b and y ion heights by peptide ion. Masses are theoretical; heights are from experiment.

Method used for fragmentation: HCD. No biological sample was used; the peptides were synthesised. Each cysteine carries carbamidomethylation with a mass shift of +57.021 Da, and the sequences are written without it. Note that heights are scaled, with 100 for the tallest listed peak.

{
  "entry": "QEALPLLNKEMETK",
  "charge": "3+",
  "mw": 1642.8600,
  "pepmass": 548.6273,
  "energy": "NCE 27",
  "peaks": [[147.1128,6.8,"y1"],[248.1605,11.3,"y2"],[258.1085,1.9,"b2"],[329.1456,1.2,"b3"],[383.1942,1.6,"y6²⁺"],[440.2157,3.8,"y7²⁺"],[442.2296,1.1,"b4"],[496.7577,4.9,"y8²⁺"],[508.2436,3.0,"y4"],[553.2997,3.6,"y9²⁺"],[601.8261,100.0,"y10²⁺"],[637.2861,4.3,"y5"],[652.3665,1.6,"b6"],[658.3682,7.9,"y11²⁺"],[693.8867,14.0,"y12²⁺"],[758.4080,3.0,"y13²⁺"],[765.3811,3.6,"y6"],[879.4241,7.0,"y7"],[992.5081,5.1,"y8"],[1105.5922,1.0,"y9"],[1202.6449,1.5,"y10"]]
}

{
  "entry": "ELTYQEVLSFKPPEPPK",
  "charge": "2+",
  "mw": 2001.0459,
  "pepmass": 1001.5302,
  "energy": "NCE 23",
  "peaks": [[244.1656,3.1,"y2"],[341.2183,82.6,"y3"],[635.3035,2.9,"b5"],[664.3665,100.0,"y6"],[748.4114,8.3,"y13²⁺"],[764.3461,16.8,"b6"],[792.4614,51.4,"y7"],[829.9431,14.2,"y14²⁺"],[863.4146,32.5,"b7"],[880.4669,30.6,"y15²⁺"],[937.0089,2.8,"y16²⁺"],[939.5298,32.7,"y8"],[976.4986,28.4,"b8"],[1026.5619,64.4,"y9"],[1063.5306,12.6,"b9"],[1139.6459,41.2,"y10"],[1210.5990,7.8,"b10"],[1238.7144,18.5,"y11"],[1338.6940,19.9,"b11"],[1367.7570,16.6,"y12"],[1661.8422,24.5,"b14"]]
}

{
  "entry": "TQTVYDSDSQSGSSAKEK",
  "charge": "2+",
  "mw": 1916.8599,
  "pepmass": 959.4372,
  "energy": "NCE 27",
  "peaks": [[230.1135,55.9,"b2"],[276.1554,7.8,"y2"],[331.1612,42.0,"b3"],[404.2504,8.3,"y3"],[430.2296,23.4,"b4"],[593.2930,9.3,"b5"],[793.4050,29.0,"y8"],[794.3603,11.6,"y15²⁺"],[844.8841,76.2,"y16²⁺"],[910.3788,7.8,"b8"],[1008.4956,36.6,"y10"],[1123.5226,12.4,"y11"],[1210.5546,59.4,"y12"],[1325.5815,55.1,"y13"],[1488.6449,100.0,"y14"],[1587.7133,24.0,"y15"],[1688.7610,36.5,"y16"]]
}

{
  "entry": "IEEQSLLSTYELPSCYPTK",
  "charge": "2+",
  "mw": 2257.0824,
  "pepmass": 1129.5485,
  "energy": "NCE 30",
  "peaks": [[147.1128,5.5,"y1"],[243.1339,25.0,"b2"],[345.2133,35.8,"y3"],[372.1765,15.0,"b3"],[500.2351,6.9,"b4"],[508.2766,17.8,"y4"],[587.2672,19.0,"b5"],[668.3073,8.5,"y5"],[700.3512,31.0,"b6"],[852.3920,100.0,"y7"],[965.4761,27.5,"y8"],[1094.5187,25.0,"y9"],[1257.5820,23.3,"y10"],[1358.6296,23.3,"y11"],[1445.6617,46.6,"y12"],[1558.7457,22.7,"y13"],[1671.8298,9.2,"y14"]]
}

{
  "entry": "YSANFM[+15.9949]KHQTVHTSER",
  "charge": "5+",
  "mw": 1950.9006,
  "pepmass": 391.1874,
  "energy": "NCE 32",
  "peaks": [[175.1190,47.8,"y1"],[246.6243,5.2,"y4²⁺"],[251.1026,9.3,"b2"],[304.1616,8.0,"y2"],[315.1537,37.0,"y5²⁺"],[365.5161,7.6,"y9³⁺"],[391.1936,100.0,"y3"],[415.2118,6.0,"y7²⁺"],[457.2262,11.1,"y11³⁺"],[479.2411,17.7,"y8²⁺"],[492.2412,76.3,"y4"],[506.2490,20.3,"y12³⁺"],[521.2454,10.2,"b13³⁺"],[544.2633,11.4,"y13³⁺"],[547.7705,39.7,"y9²⁺"],[567.9424,5.5,"y14³⁺"],[611.8180,9.7,"y10²⁺"],[629.3002,56.1,"y5"],[685.3357,6.7,"y11²⁺"],[728.3686,11.6,"y6"],[829.4163,18.2,"y7"],[957.4749,13.0,"y8"]]
}

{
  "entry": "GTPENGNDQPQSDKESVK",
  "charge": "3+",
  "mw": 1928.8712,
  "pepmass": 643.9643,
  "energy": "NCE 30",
  "peaks": [[147.1128,32.6,"y1"],[159.0764,21.9,"b2"],[256.1292,9.3,"b3"],[333.2133,7.4,"y3"],[462.2558,8.9,"y4"],[509.2642,72.9,"y9²⁺"],[716.3392,30.3,"y13²⁺"],[773.3606,89.3,"y14²⁺"],[792.4098,21.6,"y7"],[837.8819,35.8,"y15²⁺"],[886.4083,100.0,"y16²⁺"],[1017.5211,37.9,"y9"]]
}

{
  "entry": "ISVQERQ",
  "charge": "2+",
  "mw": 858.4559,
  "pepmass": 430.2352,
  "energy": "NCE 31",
  "peaks": [[147.0764,3.2,"y1"],[201.1234,17.1,"b2"],[280.6430,1.8,"y4²⁺"],[300.1918,0.3,"b3"],[303.1775,7.0,"y2"],[330.1772,3.5,"y5²⁺"],[373.6932,0.4,"y6²⁺"],[428.2504,0.4,"b4"],[432.2201,17.8,"y3"],[560.2787,48.0,"y4"],[659.3471,52.2,"y5"],[713.3940,1.4,"b6"],[746.3792,100.0,"y6"]]
}

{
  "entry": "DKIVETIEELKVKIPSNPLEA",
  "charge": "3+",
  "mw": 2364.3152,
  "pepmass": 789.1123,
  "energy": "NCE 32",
  "peaks": [[219.0975,17.1,"y2"],[244.1292,100.0,"b2"],[357.2133,51.1,"b3"],[429.2344,42.1,"y4"],[456.2816,13.7,"b4"],[585.3243,13.5,"b5"],[727.3621,27.8,"y7"],[819.9875,21.1,"b14²⁺"],[928.4986,17.4,"b8"],[968.5411,17.8,"y9"],[969.0513,28.4,"b17²⁺"],[1005.0619,22.1,"y18²⁺"],[1057.5411,20.1,"b9"],[1061.6039,13.5,"y19²⁺"],[1067.6095,15.7,"y10"],[1170.6252,19.7,"b10"]]
}

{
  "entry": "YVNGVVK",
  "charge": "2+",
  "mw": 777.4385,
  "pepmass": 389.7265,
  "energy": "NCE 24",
  "peaks": [[147.1128,6.3,"y1"],[246.1812,14.6,"y2"],[258.6606,0.1,"y5²⁺"],[263.1390,18.0,"b2"],[308.1949,0.7,"y6²⁺"],[345.2496,1.4,"y3"],[377.1819,1.4,"b3"],[402.2711,7.9,"y4"],[434.2034,1.5,"b4"],[516.3140,100.0,"y5"],[533.2719,1.2,"b5"],[615.3824,37.1,"y6"],[632.3402,0.2,"b6"]]
}